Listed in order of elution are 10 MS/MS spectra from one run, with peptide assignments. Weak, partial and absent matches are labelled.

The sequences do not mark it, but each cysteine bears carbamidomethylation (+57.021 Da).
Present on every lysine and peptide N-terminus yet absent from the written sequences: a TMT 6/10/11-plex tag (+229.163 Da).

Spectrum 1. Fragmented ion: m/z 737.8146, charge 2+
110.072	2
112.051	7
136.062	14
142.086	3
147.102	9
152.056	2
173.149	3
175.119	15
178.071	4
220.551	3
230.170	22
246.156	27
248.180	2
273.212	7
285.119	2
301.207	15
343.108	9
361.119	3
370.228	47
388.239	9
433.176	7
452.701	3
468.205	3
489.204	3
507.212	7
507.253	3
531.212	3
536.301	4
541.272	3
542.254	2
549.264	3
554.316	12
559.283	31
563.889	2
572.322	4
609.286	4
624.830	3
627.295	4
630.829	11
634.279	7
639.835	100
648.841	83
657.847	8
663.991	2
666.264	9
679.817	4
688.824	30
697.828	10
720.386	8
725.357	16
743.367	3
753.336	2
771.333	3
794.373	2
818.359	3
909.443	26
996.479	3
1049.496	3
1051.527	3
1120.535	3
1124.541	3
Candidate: AS(+79.97)PSPS(+79.97)PSEAR (70%); else AS(+79.97)PS(+79.97)PSPSEAR (30%)
Fragment assignments (best match): 175.119 [y(1)], 230.170 [whole tag], 246.156 [y(2)], 273.212 [a(1)], 301.207 [b(1)], 370.228 [b(2)-H3PO4], 468.205 [b(2)], 541.272 [y(5)-H2O], 542.254 [y(5)-NH3], 554.316 [b(4)-H3PO4], 559.283 [y(5)], 634.279 [b(4)-H2O], 688.824 [p-H3PO4^2], 725.357 [y(7)-H3PO4], 818.359 [b(6)-H3PO4], 909.443 [y(9)-H3PO4]

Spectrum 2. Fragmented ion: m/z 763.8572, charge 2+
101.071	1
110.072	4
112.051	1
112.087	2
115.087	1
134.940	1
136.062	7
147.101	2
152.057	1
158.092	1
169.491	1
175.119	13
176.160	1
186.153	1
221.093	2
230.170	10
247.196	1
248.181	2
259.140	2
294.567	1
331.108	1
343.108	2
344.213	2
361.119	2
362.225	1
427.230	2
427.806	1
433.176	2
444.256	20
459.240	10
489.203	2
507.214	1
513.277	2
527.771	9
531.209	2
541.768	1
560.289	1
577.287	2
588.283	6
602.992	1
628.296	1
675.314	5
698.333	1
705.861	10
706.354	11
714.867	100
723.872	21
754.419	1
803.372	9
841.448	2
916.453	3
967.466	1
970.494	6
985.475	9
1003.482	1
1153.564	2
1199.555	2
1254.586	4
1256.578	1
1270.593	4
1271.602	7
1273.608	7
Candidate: NDESQLS(+79.97)PATR (99%)
Fragment assignments: 101.071 [Q immonium], 112.087 [R-NH3 immonium], 158.092 [y(1)-NH3], 175.119 [y(1)], 230.170 [whole tag], 259.140 [y(2)-NH3], 344.213 [b(1)], 427.230 [y(4)-NH3], 444.256 [y(4)], 459.240 [b(2)], 513.277 [y(5)-H3PO4], 560.289 [a(3)], 588.283 [b(3)], 675.314 [b(4)], 714.867 [p-H3PO4^2], 754.419 [y(7)-H3PO4], 803.372 [b(5)], 841.448 [y(8)-H3PO4], 916.453 [b(6)], 970.494 [y(9)-H3PO4], 985.475 [b(7)-H3PO4], 1153.564 [b(9)-H3PO4]

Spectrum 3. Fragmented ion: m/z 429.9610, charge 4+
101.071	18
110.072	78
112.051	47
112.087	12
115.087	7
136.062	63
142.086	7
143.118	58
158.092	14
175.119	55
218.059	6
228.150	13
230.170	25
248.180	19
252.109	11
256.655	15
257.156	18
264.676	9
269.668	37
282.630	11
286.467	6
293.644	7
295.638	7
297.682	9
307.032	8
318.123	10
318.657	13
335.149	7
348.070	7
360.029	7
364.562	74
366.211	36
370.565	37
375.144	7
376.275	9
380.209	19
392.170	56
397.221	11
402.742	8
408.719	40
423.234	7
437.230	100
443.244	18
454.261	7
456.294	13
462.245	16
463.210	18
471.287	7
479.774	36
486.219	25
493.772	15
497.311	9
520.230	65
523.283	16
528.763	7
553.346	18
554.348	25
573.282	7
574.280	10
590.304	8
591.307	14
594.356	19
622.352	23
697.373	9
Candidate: SHS(+79.97)VHGGLLGAGCR (60%); else S(+79.97)HSVHGGLLGAGCR (35%)
Fragment assignments (best match): 110.072 [H immonium], 112.087 [R-NH3 immonium], 158.092 [y(1)-NH3], 175.119 [y(1)], 218.059 [GC internal], 230.170 [whole tag], 252.109 [HGG internal], 286.467 [b(5)^3], 318.123 [y(2)-NH3], 335.149 [y(2)], 375.144 [y(3)-NH3], 380.209 [b(5)-H3PO4^2], 392.170 [y(3)], 408.719 [b(6)-H3PO4^2], 437.230 [b(7)-H3PO4^2], 454.261 [b(2)], 463.210 [y(4)], 486.219 [b(7)^2], 493.772 [b(8)-H3PO4^2], 520.230 [y(5)], 523.283 [b(3)-H3PO4], 622.352 [b(4)-H3PO4]

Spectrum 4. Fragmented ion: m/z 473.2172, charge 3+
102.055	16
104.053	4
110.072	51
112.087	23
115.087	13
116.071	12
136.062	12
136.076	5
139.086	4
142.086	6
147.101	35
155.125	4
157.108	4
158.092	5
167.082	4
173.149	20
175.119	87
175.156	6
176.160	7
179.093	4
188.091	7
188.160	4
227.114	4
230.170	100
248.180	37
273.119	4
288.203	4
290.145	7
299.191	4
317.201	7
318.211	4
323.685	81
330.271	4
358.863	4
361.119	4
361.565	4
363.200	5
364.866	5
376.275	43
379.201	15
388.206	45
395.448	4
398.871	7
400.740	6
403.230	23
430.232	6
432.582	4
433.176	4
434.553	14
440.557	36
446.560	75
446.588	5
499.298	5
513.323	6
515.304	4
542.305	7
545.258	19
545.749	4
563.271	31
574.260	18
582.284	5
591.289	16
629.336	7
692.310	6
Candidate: SMDES(+79.97)RLDR (55%); else S(+79.97)MDESRLDR (45%)
Fragment assignments (best match): 102.055 [E immonium], 104.053 [M immonium], 112.087 [R-NH3 immonium], 157.108 [y(1)-H2O], 158.092 [y(1)-NH3], 175.119 [y(1)], 230.170 [whole tag], 273.119 [y(2)-NH3], 290.145 [y(2)], 317.201 [b(1)], 379.201 [y(6)-H3PO4^2], 403.230 [y(3)], 430.232 [b(2)-H2O], 440.557 [p-H3PO4^3], 542.305 [y(4)-NH3], 545.258 [b(3)-H2O], 563.271 [b(3)], 692.310 [b(4)]

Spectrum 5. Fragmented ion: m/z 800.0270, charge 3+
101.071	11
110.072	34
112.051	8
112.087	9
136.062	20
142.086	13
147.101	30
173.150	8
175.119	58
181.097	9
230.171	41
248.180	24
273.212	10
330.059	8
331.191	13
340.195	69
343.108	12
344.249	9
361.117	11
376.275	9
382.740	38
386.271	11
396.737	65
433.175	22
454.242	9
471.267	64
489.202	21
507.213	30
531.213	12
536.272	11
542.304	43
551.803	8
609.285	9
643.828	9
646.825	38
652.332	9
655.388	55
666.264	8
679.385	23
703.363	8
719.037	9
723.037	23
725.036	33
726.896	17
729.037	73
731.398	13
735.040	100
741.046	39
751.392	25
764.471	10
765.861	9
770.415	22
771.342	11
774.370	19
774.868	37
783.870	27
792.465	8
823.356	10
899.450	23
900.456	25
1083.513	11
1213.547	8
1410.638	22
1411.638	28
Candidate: RHSS(+79.97)LPTES(+79.97)DEDIAPAQR (75%); else RHS(+79.97)SLPTES(+79.97)DEDIAPAQR (10%); else RHSS(+79.97)LPT(+79.97)ESDEDIAPAQR (5%)
Fragment assignments (best match): 101.071 [Q immonium], 110.072 [H immonium], 112.087 [R-NH3 immonium], 175.119 [y(1)], 230.171 [whole tag], 340.195 [b(4)-H3PO4^2], 386.271 [b(1)], 396.737 [b(5)-H3PO4^2], 454.242 [y(4)-NH3], 471.267 [y(4)], 542.304 [y(5)], 655.388 [y(6)], 679.385 [b(4)-H3PO4], 770.415 [y(7)], 792.465 [b(5)-H3PO4], 823.356 [b(12)-H3PO4^2], 899.450 [y(8)], 900.456 [y(8) 13C], 1083.513 [y(10)-H3PO4], 1410.638 [y(13)-H3PO4], 1411.638 [y(13)-H3PO4 13C]

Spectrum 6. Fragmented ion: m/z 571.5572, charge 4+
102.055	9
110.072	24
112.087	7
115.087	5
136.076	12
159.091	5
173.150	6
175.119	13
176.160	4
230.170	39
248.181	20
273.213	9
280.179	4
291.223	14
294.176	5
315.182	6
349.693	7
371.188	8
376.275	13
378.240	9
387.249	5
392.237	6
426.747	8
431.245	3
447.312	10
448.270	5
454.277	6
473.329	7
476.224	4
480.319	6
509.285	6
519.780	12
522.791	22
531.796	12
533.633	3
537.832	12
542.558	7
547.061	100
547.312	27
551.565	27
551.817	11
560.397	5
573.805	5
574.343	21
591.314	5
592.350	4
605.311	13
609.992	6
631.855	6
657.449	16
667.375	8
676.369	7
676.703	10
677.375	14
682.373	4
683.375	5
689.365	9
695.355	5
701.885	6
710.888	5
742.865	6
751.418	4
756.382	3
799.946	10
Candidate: SNRPVS(+79.97)ADGNYRPLAK (99%)
Fragment assignments: 112.087 [R-NH3 immonium], 136.076 [Y immonium], 230.170 [whole tag], 294.176 [b(3)^2], 376.275 [y(1)], 392.237 [b(5)^2], 426.747 [b(6)-H3PO4^2], 431.245 [b(2)], 447.312 [y(2)], 519.780 [b(8)-H3PO4^2], 547.061 [p-H3PO4^4], 547.312 [p-H3PO4^4 13C], 560.397 [y(3)], 574.343 [y(8)^2], 605.311 [b(10)-H3PO4^2], 631.855 [y(9)^2], 657.449 [y(4)], 667.375 [y(10)^2], 701.885 [y(11)-H3PO4^2], 751.418 [y(12)-H3PO4^2], 799.946 [y(13)-H3PO4^2]

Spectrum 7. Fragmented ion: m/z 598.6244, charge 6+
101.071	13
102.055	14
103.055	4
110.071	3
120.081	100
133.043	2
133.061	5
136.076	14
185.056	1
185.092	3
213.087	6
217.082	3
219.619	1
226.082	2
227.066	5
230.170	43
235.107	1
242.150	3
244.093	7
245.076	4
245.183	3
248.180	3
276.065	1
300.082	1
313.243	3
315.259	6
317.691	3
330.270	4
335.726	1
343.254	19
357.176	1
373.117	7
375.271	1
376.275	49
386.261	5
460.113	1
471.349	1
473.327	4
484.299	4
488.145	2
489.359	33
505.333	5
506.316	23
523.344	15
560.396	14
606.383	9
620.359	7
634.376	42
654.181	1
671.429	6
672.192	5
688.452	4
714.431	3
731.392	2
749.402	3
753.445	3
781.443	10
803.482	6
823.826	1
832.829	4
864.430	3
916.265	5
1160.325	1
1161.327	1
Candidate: IYQFPDCDS(+79.97)DEDEDFKLQDQALK (90%)
Fragment assignments: 101.071 [Q immonium], 102.055 [E immonium], 120.081 [F immonium], 133.043 [C(cam) immonium], 136.076 [Y immonium], 185.092 [PD-CO internal], 213.087 [PD internal], 217.082 [DE-CO internal], 227.066 [DE-H2O internal], 230.170 [whole tag], 242.150 [LQ internal], 244.093 [QD internal], 245.076 [DE internal], 245.183 [y(2)^2], 276.065 [DC internal], 315.259 [a(1)], 343.254 [b(1)], 357.176 [LQD internal], 373.117 [PDC internal], 376.275 [y(1)], 471.349 [y(2)-H2O], 488.145 [PDCD internal], 489.359 [y(2)], 505.333 [FK internal], 506.316 [b(2)], 560.396 [y(3)], 606.383 [a(3)], 620.359 [DFK internal], 634.376 [b(3)], 671.429 [y(4)-NH3], 688.452 [y(4)], 714.431 [KLQD internal], 749.402 [EDFK internal], 753.445 [a(4)], 781.443 [b(4)], 803.482 [y(5)]

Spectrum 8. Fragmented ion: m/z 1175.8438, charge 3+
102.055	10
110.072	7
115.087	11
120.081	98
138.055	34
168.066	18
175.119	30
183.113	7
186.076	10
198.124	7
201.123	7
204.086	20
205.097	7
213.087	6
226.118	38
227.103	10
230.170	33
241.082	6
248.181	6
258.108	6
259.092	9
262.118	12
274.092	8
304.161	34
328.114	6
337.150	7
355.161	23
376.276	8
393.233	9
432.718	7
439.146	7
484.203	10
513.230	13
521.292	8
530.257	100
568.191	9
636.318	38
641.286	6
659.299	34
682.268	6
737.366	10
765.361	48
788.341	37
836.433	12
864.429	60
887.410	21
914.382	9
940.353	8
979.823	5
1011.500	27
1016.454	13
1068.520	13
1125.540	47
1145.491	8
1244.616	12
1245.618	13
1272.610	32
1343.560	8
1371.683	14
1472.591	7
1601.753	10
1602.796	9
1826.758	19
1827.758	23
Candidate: YQDEVFGGFVTEPQEES(+79.97)EEEVEEPEER (99%)
Fragment assignments: 102.055 [E immonium], 120.081 [F immonium], 175.119 [y(1)], 183.113 [VT-H2O internal], 198.124 [PQ-CO internal], 201.123 [VT internal], 205.097 [FG internal], 226.118 [PQ internal], 227.103 [EP internal], 230.170 [whole tag], 241.082 [EE-H2O internal], 258.108 [QE internal], 259.092 [EE internal], 262.118 [FGG internal], 304.161 [y(2)], 337.150 [EPQ-H2O internal], 355.161 [EPQ internal], 393.233 [b(1)], 484.203 [EPQE internal], 513.230 [y(4)-NH3], 521.292 [b(2)], 530.257 [y(4)], 636.318 [b(3)], 641.286 [y(5)-H2O], 659.299 [y(5)], 737.366 [a(4)], 765.361 [b(4)], 788.341 [y(6)], 836.433 [a(5)], 864.429 [b(5)], 887.410 [y(7)], 1011.500 [b(6)], 1016.454 [y(8)], 1068.520 [b(7)], 1125.540 [b(8)], 1145.491 [y(9)], 1244.616 [a(9)], 1245.618 [a(9) 13C], 1272.610 [b(9)], 1343.560 [y(11)-H3PO4], 1371.683 [b(10)], 1472.591 [y(12)-H3PO4], 1826.758 [y(15)-H3PO4], 1827.758 [y(15)-H3PO4 13C]

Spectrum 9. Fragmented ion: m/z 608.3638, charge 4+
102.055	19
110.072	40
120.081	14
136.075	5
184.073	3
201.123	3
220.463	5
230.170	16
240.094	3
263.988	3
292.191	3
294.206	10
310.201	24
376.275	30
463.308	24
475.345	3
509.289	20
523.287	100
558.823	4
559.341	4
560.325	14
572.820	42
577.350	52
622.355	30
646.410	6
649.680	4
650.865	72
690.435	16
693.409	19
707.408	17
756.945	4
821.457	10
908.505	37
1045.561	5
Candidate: FGLVFDHVVGIVEVINSK (99%)
Fragment assignments: 102.055 [E immonium], 110.072 [H immonium], 120.081 [F immonium], 230.170 [whole tag], 376.275 [y(1)], 463.308 [y(2)], 523.287 [b(7)^2], 559.341 [y(3)-H2O], 560.325 [y(3)-NH3], 572.820 [b(8)^2], 577.350 [y(3)], 622.355 [b(9)^2], 646.410 [b(4)], 650.865 [b(10)^2], 690.435 [y(4)], 707.408 [b(11)^2], 756.945 [b(12)^2], 821.457 [b(13)^2], 908.505 [b(6)], 1045.561 [b(7)]

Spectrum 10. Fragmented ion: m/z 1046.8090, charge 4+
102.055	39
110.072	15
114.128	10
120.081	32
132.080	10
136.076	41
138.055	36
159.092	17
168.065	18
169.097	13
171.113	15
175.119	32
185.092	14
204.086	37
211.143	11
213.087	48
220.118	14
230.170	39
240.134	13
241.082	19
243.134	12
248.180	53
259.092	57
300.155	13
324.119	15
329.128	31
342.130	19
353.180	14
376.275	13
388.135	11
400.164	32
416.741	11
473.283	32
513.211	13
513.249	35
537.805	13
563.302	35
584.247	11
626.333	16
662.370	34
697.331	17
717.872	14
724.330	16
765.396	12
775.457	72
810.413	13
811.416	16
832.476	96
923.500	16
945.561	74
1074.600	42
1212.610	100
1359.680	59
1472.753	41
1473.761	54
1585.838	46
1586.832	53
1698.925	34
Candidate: FADVLGLEEETLGSVPSPACALLLLFPLTAQHENFR (90%)
Fragment assignments: 102.055 [E immonium], 110.072 [H immonium], 120.081 [F immonium], 169.097 [PA internal], 171.113 [LG internal], 175.119 [y(1)], 185.092 [PS internal], 211.143 [PL internal], 230.170 [whole tag], 241.082 [EE-H2O internal], 243.134 [LE internal], 259.092 [EE internal], 300.155 [GLE internal], 329.128 [PAC internal], 353.180 [PSPA internal], 388.135 [EEE internal], 400.164 [PACA internal], 513.211 [PSPAC internal], 513.249 [PACAL internal], 563.302 [b(3)], 584.247 [PSPACA internal], 626.333 [PACALL internal], 662.370 [b(4)], 775.457 [b(5)], 832.476 [b(6)], 945.561 [b(7)], 1074.600 [b(8)], 1212.610 [y(10)], 1359.680 [y(11)], 1472.753 [y(12)], 1473.761 [y(12) 13C], 1585.838 [y(13)], 1586.832 [y(13) 13C], 1698.925 [y(14)]

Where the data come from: Origin (species): Mus musculus. Conditions of this sample: method: TMT labelled, phosphopeptide enrichment, LC-MS/MS. Cleaved with trypsin. Peptide fragmentation: HCD.